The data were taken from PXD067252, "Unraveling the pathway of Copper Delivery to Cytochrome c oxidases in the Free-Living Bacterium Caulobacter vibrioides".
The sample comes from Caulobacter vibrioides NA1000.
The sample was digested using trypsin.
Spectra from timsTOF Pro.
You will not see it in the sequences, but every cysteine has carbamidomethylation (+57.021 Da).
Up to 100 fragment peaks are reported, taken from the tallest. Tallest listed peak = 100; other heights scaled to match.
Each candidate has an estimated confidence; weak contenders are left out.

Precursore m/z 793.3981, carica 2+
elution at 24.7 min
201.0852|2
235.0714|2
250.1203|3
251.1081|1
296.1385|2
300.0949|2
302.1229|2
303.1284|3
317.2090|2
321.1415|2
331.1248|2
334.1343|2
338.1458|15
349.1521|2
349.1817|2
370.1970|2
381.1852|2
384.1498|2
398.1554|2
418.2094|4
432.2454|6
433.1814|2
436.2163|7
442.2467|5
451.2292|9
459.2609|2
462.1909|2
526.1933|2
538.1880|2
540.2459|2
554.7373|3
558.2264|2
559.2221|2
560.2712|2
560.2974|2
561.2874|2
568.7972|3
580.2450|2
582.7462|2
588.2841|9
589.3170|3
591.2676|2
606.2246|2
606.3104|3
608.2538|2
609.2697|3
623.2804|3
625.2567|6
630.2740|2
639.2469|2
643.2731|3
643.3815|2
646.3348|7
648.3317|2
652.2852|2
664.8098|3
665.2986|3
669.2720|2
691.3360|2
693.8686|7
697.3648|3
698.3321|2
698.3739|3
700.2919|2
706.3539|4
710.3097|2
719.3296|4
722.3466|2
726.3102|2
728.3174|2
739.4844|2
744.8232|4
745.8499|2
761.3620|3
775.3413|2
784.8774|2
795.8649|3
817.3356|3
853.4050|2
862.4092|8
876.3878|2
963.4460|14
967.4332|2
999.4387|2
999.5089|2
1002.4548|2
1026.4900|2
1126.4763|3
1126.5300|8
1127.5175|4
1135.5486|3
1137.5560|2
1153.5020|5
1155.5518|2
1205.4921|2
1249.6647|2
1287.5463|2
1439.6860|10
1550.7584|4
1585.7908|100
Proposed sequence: AEHLHMLGHQDGLK (99%)
Molecular formula: C68H108N22O20S; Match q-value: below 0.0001; Species: Caulobacter vibrioides; Order taken from the database: A1-E2, L7-G8, D11-L13
Peak assignments: y4+ 432.25 | y5+ 560.30 | y6+ 697.36 | y10+ 1135.55 | b2+ 201.09 | b3+ 338.15 | b4+ 451.23 | b5+ 588.28 | b6+ 719.33 | b9+ 1026.49 | b13+ 1439.69 | b8-H2O++ 436.22 | a6+ 691.34 | prec-NH3++ 784.88 | prec+ 1585.79